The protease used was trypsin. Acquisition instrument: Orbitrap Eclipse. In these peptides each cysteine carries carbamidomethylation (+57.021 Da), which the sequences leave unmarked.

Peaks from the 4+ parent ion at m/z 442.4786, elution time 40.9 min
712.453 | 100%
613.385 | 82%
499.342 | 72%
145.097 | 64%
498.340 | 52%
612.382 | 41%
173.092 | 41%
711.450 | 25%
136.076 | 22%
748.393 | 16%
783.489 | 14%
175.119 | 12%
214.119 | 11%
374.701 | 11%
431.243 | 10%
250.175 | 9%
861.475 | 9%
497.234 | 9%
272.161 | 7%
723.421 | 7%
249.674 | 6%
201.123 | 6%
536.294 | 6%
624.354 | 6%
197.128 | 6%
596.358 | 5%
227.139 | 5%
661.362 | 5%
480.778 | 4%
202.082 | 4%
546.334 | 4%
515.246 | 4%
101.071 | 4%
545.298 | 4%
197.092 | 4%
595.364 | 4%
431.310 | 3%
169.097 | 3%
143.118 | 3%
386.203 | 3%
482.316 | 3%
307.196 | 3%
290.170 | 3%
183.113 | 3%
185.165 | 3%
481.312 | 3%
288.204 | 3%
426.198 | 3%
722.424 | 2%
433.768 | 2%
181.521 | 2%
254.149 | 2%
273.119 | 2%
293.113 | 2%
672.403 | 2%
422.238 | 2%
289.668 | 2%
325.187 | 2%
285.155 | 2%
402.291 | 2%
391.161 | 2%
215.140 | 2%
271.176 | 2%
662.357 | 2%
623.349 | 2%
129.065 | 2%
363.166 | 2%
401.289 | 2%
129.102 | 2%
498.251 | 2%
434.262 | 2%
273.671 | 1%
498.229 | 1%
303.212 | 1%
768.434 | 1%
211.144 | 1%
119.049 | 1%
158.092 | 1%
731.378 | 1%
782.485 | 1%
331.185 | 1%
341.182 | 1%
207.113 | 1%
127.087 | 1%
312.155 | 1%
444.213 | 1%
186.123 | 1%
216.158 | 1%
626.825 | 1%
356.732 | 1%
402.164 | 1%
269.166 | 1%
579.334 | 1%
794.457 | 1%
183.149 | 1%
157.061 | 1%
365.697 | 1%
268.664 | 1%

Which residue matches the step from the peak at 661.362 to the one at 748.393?
The spacing of 87.031 matches serine (S), whose residue mass is 87.032.

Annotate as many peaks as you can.
immonium Y 136.076
y1-NH3 158.092
y1 175.119
a2 215.140
y3(2+) 216.158
y4(2+) 273.671
y2 303.212
b3-H2O 312.155
y5(2+) 331.185
y6-H2O(2+) 365.697
y6(2+) 374.701
y7-H2O(2+) 422.238
b4-H2O 426.198
y7(2+) 431.243
y3 431.310
b4 444.213
y8(2+) 480.778
b5-H2O 497.234
b5 515.246
y9-H2O(2+) 536.294
y9(2+) 545.298
y4 546.334
y10(2+) 626.825
y5 661.362
y11(2+) 662.357
y6 748.393
y7 861.475

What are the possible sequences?
EISNAYEVLSDDKKR
Match confidence: firm
Probably mixed in: TAVNPLLR [z=2] - b2 173.092, b3 272.161, y2 288.204, b4 386.203, y3 401.289, y4 498.340, y5 612.382, y6 711.450, y7 782.485